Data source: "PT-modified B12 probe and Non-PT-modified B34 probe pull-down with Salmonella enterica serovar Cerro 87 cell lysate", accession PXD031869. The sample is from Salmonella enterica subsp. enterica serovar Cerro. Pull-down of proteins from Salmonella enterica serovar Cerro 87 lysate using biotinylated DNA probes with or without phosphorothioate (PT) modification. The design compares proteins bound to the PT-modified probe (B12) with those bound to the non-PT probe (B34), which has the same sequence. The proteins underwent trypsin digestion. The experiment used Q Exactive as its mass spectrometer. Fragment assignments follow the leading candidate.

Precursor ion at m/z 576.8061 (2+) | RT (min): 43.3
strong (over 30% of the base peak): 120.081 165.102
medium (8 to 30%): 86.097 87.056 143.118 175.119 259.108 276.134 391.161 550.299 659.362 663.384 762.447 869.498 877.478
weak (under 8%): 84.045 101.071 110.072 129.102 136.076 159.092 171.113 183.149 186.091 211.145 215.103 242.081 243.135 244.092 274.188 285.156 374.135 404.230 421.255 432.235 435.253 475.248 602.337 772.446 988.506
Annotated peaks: 84.045 imm(E-H2O); 86.097 imm(L/I); 101.071 imm(Q); 120.081 imm(F); 175.119 y1; 215.103 int(DV); 243.135 int(LE); 244.092 int(QD); 259.108 b2-NH3; 274.188 y2; 276.134 b2; 374.135 b3-NH3; 391.161 b3; 404.230 y3-NH3; 421.255 y3; 550.299 y4; 663.384 y5; 762.447 y6; 877.478 y7; 988.506 y8-NH3
Assignment: FQDVLEFVR (99%)
Calculated mass: 1151.5975 Da | Precursor mass error: +0.1 ppm | Intensity explained: 66% | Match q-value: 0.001 | Observed mass: 1151.598 Da | Termini: one end was not made by the enzyme | Order taken from the database: F1-Q2